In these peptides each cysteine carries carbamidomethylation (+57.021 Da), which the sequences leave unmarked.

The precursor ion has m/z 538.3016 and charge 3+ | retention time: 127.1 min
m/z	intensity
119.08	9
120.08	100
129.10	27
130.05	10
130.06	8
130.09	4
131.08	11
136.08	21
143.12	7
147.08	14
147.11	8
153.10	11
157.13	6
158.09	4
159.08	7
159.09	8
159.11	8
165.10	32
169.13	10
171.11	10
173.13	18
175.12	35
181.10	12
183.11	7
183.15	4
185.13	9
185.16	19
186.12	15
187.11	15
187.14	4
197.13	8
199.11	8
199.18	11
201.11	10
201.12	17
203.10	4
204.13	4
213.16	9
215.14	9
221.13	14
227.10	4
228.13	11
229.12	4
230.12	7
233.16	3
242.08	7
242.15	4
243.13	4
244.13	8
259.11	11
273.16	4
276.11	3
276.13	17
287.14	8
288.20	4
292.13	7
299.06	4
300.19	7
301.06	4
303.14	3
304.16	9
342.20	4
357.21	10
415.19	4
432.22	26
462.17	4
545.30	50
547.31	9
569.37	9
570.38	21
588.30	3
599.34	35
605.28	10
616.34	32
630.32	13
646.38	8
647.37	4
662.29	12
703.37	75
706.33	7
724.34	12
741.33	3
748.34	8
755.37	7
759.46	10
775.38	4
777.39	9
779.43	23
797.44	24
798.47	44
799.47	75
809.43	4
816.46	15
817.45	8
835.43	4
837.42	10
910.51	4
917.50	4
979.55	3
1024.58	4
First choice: IVNQGNEVLVETLGK
Confidence in the match: fairly high
Calculated monoisotopic mass: 1611.8832 Da
Share of listed intensity explained: 13%
Bond coverage: 8 of 14
Neutral mass: 1611.883 Da
Annotation: 129.10: y1-18; 130.09: y1-17; 147.11: y1; 159.11: y3^2; 185.16: a2; 186.12: y2-18; 187.11: y2-17; 201.12: y4-17^2; 204.13: y2; 213.16: b2; 300.19: y3-17; 547.31: y5; 646.38: y6; 755.37: b7; 759.46: y7

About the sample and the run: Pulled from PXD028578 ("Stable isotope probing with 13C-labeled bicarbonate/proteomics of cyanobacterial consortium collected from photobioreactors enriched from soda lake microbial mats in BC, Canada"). Stable isotope probing with 13C-bicarbonate combined with metaproteomics was used to follow carbon transfer from the cyanobacterium Candidatus Phormidium alkaliphilum to heterotrophic members of an alkaliphilic soda-lake consortium. Cultures from a stirred photobioreactor received 2% 13C bicarbonate under a 16:8 h light:dark cycle. Samples were taken initially and at the end of each day and night over two days. Sample details: organism: cyanobacterial consortium (Candidatus Phormidium alkaliphilum with heterotrophic bacteria); material: cell pellet; treatment: 13C-bicarbonate (2% 13C); setting: stirred photobioreactor, 16:8 h light:dark. The sample was digested using trypsin. MS2 spectra: HCD, acquired on Q Exactive.